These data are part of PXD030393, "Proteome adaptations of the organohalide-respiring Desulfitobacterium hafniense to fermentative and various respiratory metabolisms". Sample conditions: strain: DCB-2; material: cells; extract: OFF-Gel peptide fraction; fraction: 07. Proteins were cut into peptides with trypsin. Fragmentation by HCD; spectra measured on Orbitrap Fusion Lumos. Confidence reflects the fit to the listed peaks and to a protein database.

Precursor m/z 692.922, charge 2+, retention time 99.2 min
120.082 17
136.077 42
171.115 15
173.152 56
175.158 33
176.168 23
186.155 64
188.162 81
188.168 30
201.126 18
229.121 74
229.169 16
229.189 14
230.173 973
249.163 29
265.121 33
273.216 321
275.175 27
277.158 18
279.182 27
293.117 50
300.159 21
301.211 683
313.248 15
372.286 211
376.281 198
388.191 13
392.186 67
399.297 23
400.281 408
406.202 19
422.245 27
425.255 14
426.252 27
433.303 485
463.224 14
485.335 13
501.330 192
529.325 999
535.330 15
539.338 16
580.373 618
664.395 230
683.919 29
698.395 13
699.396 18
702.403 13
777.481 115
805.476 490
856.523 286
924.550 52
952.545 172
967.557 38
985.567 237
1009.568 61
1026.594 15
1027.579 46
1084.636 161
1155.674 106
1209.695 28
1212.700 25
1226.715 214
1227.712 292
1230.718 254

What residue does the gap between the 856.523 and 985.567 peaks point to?
Taking the difference yields 129.044, in agreement with glutamate (E), residue mass 129.043.

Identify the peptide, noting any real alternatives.
[TMT6plex]-AVEYLFGK[TMT6plex] - very strong, 99%

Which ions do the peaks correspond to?
120.082	F immonium
136.077	Y immonium
201.126	internal VE-28
229.121	internal VE
230.173	cleaved tag
249.163	internal YL-28
265.121	internal EY-28
273.216	a1
277.158	internal YL
293.117	internal EY
301.211	b1
372.286	a2
376.281	y1
388.191	internal EYL-18
392.186	internal VEY
400.281	b2
406.202	internal EYL
433.303	y2
501.330	a3
529.325	b3
580.373	y3
683.919	precursor-18^2
777.481	a5
805.476	b5
856.523	y5
924.550	a6
952.545	b6
967.557	y6-18
985.567	y6
1009.568	b7
1084.636	y7

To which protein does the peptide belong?
Amino acid carrier protein (Dhaf_4884, B8G0E2), residues 375 to 382.

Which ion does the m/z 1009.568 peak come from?
That peak, m/z 1009.568, is b7: the first 7 residues (AVEYLFG), charge 1+.